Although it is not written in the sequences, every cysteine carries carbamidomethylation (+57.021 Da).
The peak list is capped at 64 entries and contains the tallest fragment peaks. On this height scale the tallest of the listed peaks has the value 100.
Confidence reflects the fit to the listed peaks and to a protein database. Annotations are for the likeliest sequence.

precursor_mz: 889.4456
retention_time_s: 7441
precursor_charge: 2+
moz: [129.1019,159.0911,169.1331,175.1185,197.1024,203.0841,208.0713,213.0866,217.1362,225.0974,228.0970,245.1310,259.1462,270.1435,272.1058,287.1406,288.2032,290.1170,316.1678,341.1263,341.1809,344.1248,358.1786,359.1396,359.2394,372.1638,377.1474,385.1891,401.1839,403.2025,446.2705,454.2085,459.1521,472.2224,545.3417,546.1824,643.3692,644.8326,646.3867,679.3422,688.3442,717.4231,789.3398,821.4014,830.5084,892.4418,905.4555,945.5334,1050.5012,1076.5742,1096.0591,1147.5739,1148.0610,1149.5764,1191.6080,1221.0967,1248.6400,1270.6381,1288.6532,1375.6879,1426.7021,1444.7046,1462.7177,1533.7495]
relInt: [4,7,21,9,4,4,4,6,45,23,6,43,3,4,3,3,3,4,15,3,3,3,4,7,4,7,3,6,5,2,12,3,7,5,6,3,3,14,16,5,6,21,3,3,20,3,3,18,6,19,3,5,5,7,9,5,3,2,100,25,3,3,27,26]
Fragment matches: 175.1185 [y1], 203.0841 [internal MA], 213.0866 [internal PD], 217.1362 [a2], 245.1310 [b2], 272.1058 [internal MAS-H2O], 288.2032 [y2], 290.1170 [internal MAS], 316.1678 [b3], 344.1248 [internal PDM], 359.2394 [y3], 377.1474 [internal MASS], 385.1891 [b4-H2O], 403.2025 [b4], 446.2705 [y4], 459.1521 [internal PDMD], 472.2224 [b5-H2O], 545.3417 [y5], 644.8326 [y12^2], 646.3867 [y6], 679.3422 [y13-H2O^2], 688.3442 [y13^2], 717.4231 [y7], 830.5084 [y8], 945.5334 [y9], 1076.5742 [y10], 1191.6080 [y11], 1270.6381 [y12-H2O], 1288.6532 [y12], 1375.6879 [y13], 1444.7046 [y14-H2O], 1462.7177 [y14], 1533.7495 [y15]
Likeliest peptide: IMASSPDMDLATVSALR [99%]
Modifications: none
Formula: C74H128N20O26S2
Error: +0.9 ppm
Share of listed intensity explained: 75%
Protein match: Pyrroline-5-carboxylate reductase 1, mitochondrial (PYCR1, P32322)
Measured neutral mass: 1776.877 Da
Order taken from the database: I1-M2

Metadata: The study's record names Homo sapiens and Mus musculus. Digestion: trypsin. The instrument in this experiment was Q Exactive.